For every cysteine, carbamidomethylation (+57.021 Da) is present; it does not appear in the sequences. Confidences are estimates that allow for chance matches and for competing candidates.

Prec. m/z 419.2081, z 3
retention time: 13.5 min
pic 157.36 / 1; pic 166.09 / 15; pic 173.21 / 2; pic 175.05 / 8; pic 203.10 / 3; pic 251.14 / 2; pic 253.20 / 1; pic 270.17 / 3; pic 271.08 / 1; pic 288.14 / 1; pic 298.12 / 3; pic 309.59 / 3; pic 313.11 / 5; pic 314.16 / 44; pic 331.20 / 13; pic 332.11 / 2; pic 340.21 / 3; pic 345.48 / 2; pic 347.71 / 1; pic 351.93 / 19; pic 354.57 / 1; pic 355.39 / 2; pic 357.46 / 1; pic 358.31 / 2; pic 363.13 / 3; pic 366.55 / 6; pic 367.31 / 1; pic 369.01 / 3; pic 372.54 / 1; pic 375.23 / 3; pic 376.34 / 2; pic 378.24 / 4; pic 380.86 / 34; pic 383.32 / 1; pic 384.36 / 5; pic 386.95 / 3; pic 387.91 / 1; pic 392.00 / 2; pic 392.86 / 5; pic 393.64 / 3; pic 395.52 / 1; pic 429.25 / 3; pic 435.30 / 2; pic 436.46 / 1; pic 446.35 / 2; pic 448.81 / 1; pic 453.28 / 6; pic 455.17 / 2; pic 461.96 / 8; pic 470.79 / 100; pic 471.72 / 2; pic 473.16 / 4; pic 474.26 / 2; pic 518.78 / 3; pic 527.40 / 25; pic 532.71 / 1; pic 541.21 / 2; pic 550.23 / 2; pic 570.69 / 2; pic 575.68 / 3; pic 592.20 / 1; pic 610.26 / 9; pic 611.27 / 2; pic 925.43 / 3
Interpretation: DSLHANTAN[+0.9840]RR
Reliability: almost certain
Molecular formula: C49H82N20O19 | Mass error: -3.2 ppm | Share of listed intensity explained: 72% | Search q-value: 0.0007 | Observed mass: 1254.602 Da | Order not shown by the fragments: A5-N6, T7-N9
Fragment annotation:
470.79	y8(2+)
314.16	y8(3+) or y2-NH3
380.86	y10(3+)
527.40	y9(2+)
351.93	y9(3+)
166.09	y2(2+)
331.20	y2
610.26	a6
461.96	y8-H2O(2+)
453.28	b4
298.12	b3-H2O
925.43	b9
309.59	y5(2+)
429.25	y3-NH3
203.10	b2
541.21	b10(2+)
435.30	b4-H2O

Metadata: Species in the dataset: Mus musculus and Rattus norvegicus. The sample: method: Orbitrap Elite, nanoLC-MS/MS, CID top-10, positive; genotype: wild type; treatment: affinity purification with anti-GluA1-4 antibody mix. Protease: trypsin. Fragmentation was done with CID. Fragment tolerance: 0.5 m/z.